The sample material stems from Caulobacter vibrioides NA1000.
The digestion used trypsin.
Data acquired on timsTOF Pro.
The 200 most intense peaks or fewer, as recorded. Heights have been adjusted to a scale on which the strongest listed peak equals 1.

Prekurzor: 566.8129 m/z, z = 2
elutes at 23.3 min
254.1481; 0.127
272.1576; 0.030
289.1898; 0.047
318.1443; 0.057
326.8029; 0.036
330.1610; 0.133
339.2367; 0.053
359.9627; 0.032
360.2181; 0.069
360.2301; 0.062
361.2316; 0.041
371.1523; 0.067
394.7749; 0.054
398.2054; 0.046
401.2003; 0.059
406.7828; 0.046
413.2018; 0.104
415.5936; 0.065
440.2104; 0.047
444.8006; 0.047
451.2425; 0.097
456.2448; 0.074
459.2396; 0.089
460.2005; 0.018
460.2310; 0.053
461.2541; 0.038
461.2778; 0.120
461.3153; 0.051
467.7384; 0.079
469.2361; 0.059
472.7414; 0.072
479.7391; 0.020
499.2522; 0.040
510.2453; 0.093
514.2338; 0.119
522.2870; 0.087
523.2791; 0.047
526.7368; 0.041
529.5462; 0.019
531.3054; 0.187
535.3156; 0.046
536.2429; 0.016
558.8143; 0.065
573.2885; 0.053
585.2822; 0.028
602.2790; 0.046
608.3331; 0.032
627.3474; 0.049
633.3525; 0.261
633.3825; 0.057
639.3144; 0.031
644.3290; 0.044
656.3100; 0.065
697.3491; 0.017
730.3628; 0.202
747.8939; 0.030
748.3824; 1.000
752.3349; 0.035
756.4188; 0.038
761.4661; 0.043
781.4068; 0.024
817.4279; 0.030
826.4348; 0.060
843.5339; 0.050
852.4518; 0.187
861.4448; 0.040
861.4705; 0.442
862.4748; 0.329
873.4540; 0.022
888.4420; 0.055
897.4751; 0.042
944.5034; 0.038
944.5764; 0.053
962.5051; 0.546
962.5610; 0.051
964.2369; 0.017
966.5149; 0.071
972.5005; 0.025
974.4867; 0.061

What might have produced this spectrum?
AVTLDTATAAAK
Assignment confidence: almost certain, 99%
Lower-ranked matches: -

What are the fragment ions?
748.3824 (y8), 962.5051 (y10), 861.4705 (y9), 862.4748 (y9 isotope), 633.3525 (y7), 730.3628 (y8-H2O), 531.3054 (y11++), 254.1481 (b3-H2O), 461.2778 (y5), 522.2870 (y11-H2O++), 360.2301 (y4), 826.4348 (b9-H2O), 289.1898 (y3), 897.4751 (b10-H2O), 944.5034 (y10-H2O), 272.1576 (b3)

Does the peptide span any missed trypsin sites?
No, none.

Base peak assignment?
m/z 748.3824 is labelled y8, which refers to the last 8 residues (DTATAAAK), charge 1+.

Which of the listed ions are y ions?
y3, y4, y5, y7, y8, y9, y10 and y11.

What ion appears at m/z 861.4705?
m/z 861.4705 is assigned as y9, that is, the last 9 residues (LDTATAAAK), charge 1+.